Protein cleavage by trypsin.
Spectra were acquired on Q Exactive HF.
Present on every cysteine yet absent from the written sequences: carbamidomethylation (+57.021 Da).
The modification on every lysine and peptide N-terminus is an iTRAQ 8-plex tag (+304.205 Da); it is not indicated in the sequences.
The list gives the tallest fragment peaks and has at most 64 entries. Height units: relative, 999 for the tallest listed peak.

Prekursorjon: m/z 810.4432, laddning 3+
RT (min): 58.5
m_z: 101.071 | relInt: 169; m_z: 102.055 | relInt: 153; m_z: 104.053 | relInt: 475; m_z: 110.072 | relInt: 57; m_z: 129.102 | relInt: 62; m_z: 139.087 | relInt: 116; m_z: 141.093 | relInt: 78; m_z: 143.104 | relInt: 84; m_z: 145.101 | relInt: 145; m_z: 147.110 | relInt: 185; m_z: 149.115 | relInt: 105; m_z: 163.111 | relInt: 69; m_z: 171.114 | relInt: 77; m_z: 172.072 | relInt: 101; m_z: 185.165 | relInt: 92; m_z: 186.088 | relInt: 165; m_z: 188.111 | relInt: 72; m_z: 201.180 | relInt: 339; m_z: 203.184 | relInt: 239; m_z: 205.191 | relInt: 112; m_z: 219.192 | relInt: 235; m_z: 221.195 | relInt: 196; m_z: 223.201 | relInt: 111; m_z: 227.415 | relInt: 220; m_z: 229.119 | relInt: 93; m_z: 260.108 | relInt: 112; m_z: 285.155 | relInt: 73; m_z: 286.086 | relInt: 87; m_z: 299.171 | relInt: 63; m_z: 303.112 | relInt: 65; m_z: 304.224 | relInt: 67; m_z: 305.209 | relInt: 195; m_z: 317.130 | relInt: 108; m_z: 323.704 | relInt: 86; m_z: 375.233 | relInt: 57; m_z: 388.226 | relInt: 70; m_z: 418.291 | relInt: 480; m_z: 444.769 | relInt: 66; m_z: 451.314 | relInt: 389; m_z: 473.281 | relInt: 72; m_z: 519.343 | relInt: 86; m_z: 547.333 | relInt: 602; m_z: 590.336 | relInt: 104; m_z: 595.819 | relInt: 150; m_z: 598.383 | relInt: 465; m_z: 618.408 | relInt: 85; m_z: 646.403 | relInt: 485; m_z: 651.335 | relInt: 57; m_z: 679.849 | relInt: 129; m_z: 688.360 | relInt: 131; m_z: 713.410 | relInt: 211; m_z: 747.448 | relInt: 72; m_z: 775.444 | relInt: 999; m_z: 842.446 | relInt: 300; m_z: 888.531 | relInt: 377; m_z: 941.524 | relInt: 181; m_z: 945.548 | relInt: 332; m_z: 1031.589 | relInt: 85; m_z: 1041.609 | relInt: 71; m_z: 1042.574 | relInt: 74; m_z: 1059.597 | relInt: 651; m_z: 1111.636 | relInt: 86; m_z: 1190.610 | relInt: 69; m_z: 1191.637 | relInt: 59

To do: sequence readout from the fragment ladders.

The precursor appears at m/z 810.4432 with charge 3+; its neutral mass is 2428.308 Da.

y series (read from the C-terminus; start 19.018, water plus a proton):
y1 451.314: +432.296 = K(+304.21)
y2 598.383: +147.069 = F
y3 713.410: +115.027 = D
y4 842.446: +129.036 = E
y5 941.524: +99.078 = V
y7 1111.636: +170.112 = a mass that would fit A + V, or G + L/I
Delta (MH+ - last y): 1317.68 = unidentified residues

b series, read from the N-terminus, beginning at a proton (1.007):
b1 418.291: +417.284 = L/I with the terminal +304.21
b2 547.333: +129.042 = E
b3 646.403: +99.070 = V
b4 775.444: +129.041 = E
b5 888.531: +113.087 = L/I
b6 945.548: +57.017 = G
b7 1059.597: +114.049 = N

Joining the ladders at b 1059.597 and y 1111.636: 259.09 = a mass that would fit C(+57.02) + V, or M + Q

That gives LEVELGN<gap 259.09><gap 170.112>VEDFK; these steps do not settle the rest. L = Leu or Ile.

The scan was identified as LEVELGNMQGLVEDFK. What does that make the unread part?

MQ accounts for the 259.09 gap (calc. 259.099).
GL accounts for the 170.112 gap (calc. 170.106).
The peptide's calculated mass is 2428.313 Da.

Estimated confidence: 0.99
Peaks accounted for: 101.071 [immonium Q], 102.055 [immonium E], 104.053 [immonium M], 172.072 [int GN], 186.088 [int QG], 229.119 [int EV], 285.155 [int LGN], 299.171 [int QGL], 303.112 [int GNM], 305.209 [cleaved tag], 418.291 [b1], 451.314 [y1], 519.343 [a2], 547.333 [b2], 598.383 [y2], 618.408 [a3], 646.403 [b3], 713.410 [y3], 747.448 [a4], 775.444 [b4], 842.446 [y4], 888.531 [b5], 941.524 [y5], 945.548 [b6], 1042.574 [b7-NH3], 1059.597 [b7], 1111.636 [y7]